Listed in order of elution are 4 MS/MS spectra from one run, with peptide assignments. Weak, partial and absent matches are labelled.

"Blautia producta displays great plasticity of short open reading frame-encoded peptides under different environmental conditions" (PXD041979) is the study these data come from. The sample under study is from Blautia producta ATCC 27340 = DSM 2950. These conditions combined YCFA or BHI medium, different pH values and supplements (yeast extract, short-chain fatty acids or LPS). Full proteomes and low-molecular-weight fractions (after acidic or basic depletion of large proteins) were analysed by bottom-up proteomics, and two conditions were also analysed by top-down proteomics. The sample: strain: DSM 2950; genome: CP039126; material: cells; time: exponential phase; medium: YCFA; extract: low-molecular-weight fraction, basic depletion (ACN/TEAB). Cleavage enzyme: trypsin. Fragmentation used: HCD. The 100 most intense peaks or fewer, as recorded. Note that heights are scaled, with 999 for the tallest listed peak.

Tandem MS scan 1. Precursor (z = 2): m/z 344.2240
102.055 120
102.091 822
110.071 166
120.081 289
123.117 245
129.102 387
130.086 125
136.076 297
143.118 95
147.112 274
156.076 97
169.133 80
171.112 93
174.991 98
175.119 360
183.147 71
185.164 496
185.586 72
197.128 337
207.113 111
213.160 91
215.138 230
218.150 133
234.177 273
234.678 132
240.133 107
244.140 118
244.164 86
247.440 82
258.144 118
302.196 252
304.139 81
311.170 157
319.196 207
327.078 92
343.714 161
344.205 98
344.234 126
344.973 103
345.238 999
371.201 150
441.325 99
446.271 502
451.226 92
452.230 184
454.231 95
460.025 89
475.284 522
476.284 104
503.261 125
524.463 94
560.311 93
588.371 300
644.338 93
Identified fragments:
147.112 y1
218.150 y2
319.196 y3
475.284 y5
588.371 y6
213.160 b2
129.102 y1-H2O
130.086 y1-NH3
185.164 a2
240.133 int GVT-H2O
258.144 int GVT
476.284 y5 isotope
ID: VLGVTAK
Conf.: moderate

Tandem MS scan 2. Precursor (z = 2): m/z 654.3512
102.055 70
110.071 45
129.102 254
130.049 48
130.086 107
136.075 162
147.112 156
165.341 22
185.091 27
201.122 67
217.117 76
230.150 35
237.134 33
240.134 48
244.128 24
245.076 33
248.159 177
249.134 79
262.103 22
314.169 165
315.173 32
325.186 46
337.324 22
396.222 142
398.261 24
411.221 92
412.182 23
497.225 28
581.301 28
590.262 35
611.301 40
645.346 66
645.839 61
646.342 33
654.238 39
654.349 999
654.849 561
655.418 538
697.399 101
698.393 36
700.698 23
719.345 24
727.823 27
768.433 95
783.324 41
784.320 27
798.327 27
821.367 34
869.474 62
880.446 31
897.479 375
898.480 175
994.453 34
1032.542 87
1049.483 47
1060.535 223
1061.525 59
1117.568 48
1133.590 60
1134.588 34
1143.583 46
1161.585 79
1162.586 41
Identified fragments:
147.112 y1
248.159 y2
411.221 y3
611.301 y5
697.399 b6
768.433 b7
897.479 b8
1060.535 b9
1161.585 b10
581.301 b10²⁺
129.102 y1-H2O
130.086 y1-NH3
230.150 y2-H2O
880.446 b8-NH3
1143.583 b10-H2O
869.474 a8
1032.542 a9
1133.590 a10
645.346 precursor-H2O²⁺
645.839 precursor-NH3²⁺
654.349 precursor²⁺
314.169 int IEA
102.055 imm. E
136.075 imm. Y
315.173 int IEA isotope
646.342 precursor-NH3²⁺ isotope
654.849 precursor²⁺ isotope
898.480 b8 isotope
1134.588 a10 isotope
1162.586 b10 isotope
ID: RLQGIEAEYTK
Conf.: strong
Calculated monoisotopic mass: 1306.6881 Da | Error: -0.2 ppm | Matched intensity: 71% | Bond coverage: 5 of 10 | Protein's organism: Blautia producta

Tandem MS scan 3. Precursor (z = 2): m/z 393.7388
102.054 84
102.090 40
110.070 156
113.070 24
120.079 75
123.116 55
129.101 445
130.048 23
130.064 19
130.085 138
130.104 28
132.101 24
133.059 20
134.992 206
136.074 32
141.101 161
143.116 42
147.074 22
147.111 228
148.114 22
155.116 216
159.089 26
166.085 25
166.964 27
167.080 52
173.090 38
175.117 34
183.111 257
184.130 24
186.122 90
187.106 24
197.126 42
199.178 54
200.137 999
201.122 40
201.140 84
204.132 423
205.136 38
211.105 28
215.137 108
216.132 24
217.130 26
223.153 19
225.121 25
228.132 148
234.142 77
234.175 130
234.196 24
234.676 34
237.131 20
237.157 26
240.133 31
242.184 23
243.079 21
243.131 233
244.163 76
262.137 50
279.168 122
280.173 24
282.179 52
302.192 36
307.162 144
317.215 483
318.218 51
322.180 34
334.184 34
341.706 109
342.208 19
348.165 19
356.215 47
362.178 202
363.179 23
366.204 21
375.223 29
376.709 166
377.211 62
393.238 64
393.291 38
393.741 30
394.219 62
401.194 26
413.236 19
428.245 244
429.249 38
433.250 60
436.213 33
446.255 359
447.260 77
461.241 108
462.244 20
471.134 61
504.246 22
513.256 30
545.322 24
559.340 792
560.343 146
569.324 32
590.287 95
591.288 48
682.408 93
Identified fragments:
147.111 y1
204.132 y2
317.215 y3
446.255 y4
559.340 y5
228.132 b2
129.101 y1-H2O
130.085 y1-NH3
186.122 y2-H2O
187.106 y2-NH3
428.245 y4-H2O
211.105 b2-NH3
200.137 a2
215.137 int IE-CO
225.121 int IE-H2O
243.131 int IE
356.215 int IIE
413.236 int IELG
102.054 imm. E
148.114 y1 isotope
201.140 a2 isotope
205.136 y2 isotope
318.218 y3 isotope
429.249 y4-H2O isotope
447.260 y4 isotope
560.343 y5 isotope
ID: NIIELGK
Conf.: strong
Calculated monoisotopic mass: 785.4647 Da | Error: -2.1 ppm | Matched intensity: 56% | Bond coverage: 5 of 6 | Protein's organism: Blautia producta

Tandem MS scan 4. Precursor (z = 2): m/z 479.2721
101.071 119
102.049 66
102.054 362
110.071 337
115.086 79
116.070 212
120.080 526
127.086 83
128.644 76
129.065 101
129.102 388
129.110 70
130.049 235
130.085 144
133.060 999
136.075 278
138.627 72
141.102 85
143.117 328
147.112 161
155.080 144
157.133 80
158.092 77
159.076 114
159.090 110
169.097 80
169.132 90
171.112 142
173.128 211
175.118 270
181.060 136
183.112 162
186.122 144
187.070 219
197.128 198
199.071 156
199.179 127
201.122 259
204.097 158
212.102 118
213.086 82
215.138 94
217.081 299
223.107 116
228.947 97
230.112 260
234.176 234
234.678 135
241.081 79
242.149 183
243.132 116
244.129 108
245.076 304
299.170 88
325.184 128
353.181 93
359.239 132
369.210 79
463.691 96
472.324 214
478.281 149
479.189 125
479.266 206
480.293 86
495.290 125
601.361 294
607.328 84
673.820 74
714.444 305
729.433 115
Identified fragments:
175.118 y1
359.239 y3
601.361 y5
714.444 y6
158.092 y1-NH3
102.054 a1
ID: ENIIEALR
Conf.: weak